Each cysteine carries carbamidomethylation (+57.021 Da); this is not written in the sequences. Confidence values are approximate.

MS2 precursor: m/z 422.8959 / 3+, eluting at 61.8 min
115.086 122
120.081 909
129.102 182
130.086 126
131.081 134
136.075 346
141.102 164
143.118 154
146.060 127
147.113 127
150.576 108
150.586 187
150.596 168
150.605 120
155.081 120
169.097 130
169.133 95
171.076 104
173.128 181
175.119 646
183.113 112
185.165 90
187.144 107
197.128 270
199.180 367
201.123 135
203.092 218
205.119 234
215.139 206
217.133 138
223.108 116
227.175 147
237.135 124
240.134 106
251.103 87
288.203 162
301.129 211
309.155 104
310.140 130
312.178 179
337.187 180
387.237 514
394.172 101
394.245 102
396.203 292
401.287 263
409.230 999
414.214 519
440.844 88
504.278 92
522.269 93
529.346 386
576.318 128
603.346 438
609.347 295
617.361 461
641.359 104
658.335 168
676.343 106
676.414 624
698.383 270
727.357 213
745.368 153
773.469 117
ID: HYLPFSLPHR
Confidence: 0.99
Elemental formula: C61H87N17O13
Explained intensity: 36%
From protein: Clusterin (CLU, P10909)
Residues: 205-214
Observed mass: 1265.666 Da
Peptide ends: one end was not made by the enzyme
Residues the ladder does not order: H1-Y2, P4-F5
Peak assignments: {"409.23": "y3", "120.08": "Imm-F", "175.12": "y1", "414.21": "b3", "136.08": "Imm-Y", "609.35": "y5", "396.20": "b3-18", "205.12": "y3^2", "727.36": "b6-18", "301.13": "b2", "312.18": "y2", "658.34": "b5", "745.37": "b6"}

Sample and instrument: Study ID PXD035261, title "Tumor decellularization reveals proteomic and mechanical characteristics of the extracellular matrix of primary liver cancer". The sample comes from Homo sapiens. Proteins were digested with trypsin. Spectra from Orbitrap Fusion Lumos, fragmentation method HCD.